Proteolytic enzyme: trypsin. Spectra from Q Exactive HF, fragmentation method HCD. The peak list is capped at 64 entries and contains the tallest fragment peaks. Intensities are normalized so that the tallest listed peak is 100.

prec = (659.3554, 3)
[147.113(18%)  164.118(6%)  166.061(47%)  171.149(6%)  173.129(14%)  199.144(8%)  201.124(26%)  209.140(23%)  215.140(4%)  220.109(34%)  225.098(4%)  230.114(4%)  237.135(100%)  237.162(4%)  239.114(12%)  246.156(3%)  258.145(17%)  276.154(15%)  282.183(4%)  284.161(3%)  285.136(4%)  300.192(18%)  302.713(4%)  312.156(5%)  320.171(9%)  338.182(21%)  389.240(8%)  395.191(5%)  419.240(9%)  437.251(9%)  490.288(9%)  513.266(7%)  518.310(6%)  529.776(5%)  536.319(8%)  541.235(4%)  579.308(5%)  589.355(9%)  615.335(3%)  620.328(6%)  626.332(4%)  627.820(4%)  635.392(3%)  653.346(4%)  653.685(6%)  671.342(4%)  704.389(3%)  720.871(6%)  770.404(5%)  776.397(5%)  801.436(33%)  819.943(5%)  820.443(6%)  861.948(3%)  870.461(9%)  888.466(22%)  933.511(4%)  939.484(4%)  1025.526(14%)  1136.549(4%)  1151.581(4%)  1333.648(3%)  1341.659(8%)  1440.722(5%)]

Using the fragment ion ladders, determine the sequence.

The precursor sits at m/z 659.3554 with charge 3+, so the neutral mass is 1975.044 Da.

y ladder, starting at 19.018 for water plus a proton, read from the C-terminus:
y1 147.113: +128.095 = K
y2 276.154: +129.041 = E
y3 389.240: +113.086 = L/I
y4 490.288: +101.048 = T
y5 589.355: +99.067 = V
y6 704.389: +115.034 = D
y7 801.436: +97.047 = P
y8 888.466: +87.030 = S
y9 1025.526: +137.060 = H
y? 1341.659: +316.133 = possibly C(+57.02) + R
y? 1440.722: +99.063 = V
Between the last y ion and the whole peptide (MH+): 535.33 = a gap of unknown composition

The b series goes from the N-terminus, and its starting value is a proton (1.007):
b2 237.135: +236.128 = possibly H + V
b3 338.182: +101.047 = T
b4 437.251: +99.069 = V
b5 536.319: +99.068 = V
b6 635.392: +99.073 = V

These steps get as far as [gap 236.128]TVVV[gap 316.133]HSPDVTLEK, leaving the gaps open. Mass does not tell L from I, so L stands for either.

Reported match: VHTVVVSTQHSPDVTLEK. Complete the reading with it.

The gap of 236.128 is VH, calculated 236.127.
The gap of 316.133 is STQ, calculated 316.138.
Peptide mass: 1975.037 Da (calculated).

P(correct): 99%
Explained peaks: b2 = 237.135; y7 = 801.436; internal-TV = 201.124; a2 = 209.140; y8 = 888.466; b3 = 338.182; y1 = 147.113; internal-TVV = 300.192; y2-H2O = 258.145; y2 = 276.154; internal-TV-CO = 173.129; y9 = 1025.526; internal-HT = 239.114; b4 = 437.251; y4 = 490.288; b3-H2O = 320.171; b4-H2O = 419.240; y16++ = 870.461; y5 = 589.355; y12 = 1341.659; b5 = 536.319; internal-VV = 199.144; y3 = 389.240; y9++ = 513.266; y15++ isotope = 820.443; internal-VV-CO = 171.149; y13++ = 720.871; prec-H2O+++ isotope = 653.685; b5-H2O = 518.310; internal-PDV = 312.156; b11-H2O++ = 579.308; y15++ = 819.943; y14++ = 770.404; y13 = 1440.722; y11++ = 627.820; internal-HS = 225.098; prec-H2O+++ = 653.346; y12++ = 671.342; internal-TVV-H2O = 282.183; y10-NH3 = 1136.549; y17+++ = 626.332; internal-TL = 215.140; b9-H2O = 933.511; internal-TQ = 230.114; b6 = 635.392; y16-NH3++ = 861.948; y6 = 704.389